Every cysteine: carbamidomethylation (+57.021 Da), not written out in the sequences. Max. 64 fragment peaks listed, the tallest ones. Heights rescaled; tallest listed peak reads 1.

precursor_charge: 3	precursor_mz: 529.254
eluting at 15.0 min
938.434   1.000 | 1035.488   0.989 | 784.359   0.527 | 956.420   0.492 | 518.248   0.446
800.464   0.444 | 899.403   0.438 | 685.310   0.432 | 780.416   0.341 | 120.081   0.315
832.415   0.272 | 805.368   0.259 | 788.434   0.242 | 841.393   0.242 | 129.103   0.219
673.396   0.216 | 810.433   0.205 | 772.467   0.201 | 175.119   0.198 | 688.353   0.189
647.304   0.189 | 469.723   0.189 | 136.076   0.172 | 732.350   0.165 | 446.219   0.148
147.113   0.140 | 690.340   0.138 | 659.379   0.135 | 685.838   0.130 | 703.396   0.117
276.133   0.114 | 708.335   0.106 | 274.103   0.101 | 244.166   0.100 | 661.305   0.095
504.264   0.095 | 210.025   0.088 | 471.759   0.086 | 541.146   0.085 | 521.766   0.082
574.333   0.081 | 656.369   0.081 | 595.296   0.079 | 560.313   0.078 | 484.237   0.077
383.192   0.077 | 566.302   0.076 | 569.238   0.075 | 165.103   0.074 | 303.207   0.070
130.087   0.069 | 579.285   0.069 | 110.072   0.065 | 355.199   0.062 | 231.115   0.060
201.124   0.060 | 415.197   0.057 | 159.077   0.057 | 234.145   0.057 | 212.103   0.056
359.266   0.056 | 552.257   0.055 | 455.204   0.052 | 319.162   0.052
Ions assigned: 147.113 = y1, 234.145 = y2, 484.237 = y4, 647.304 = y5, 784.359 = y6, 841.393 = y7, 938.434 = y8, 469.723 = y8++, 1035.488 = y9, 518.248 = y9++, 276.133 = b2, 129.103 = y1-H2O, 130.087 = y1-NH3, 455.204 = int. PGHY, 552.257 = int. PPGHY, 110.072 = H immonium, 120.081 = F immonium, 136.076 = Y immonium
Best hit: FQQFPPGHYYSSK
Assignment confidence: 0.99
Mods: none
Formula: C76H100N18O20
Backbone bonds with an ion: 9 of 12
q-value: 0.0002
From protein: Glutamine amidotransferase type-2 domain-containing protein (PPAR00522_LOCUS8128, A0A7S0UXR1)
Residues: 175-187
Observed mass: 1584.740 Da

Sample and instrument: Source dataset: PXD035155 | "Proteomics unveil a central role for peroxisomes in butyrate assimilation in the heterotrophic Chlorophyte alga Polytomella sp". Sample from Polytomella sp. SAG 198.80. Sample conditions: strain: SAG 198.80; material: cells; medium: HBP medium with butyrate (1 gC/L); time: exponential growth phase. Protein cleavage by trypsin. Measured on Q Exactive HF.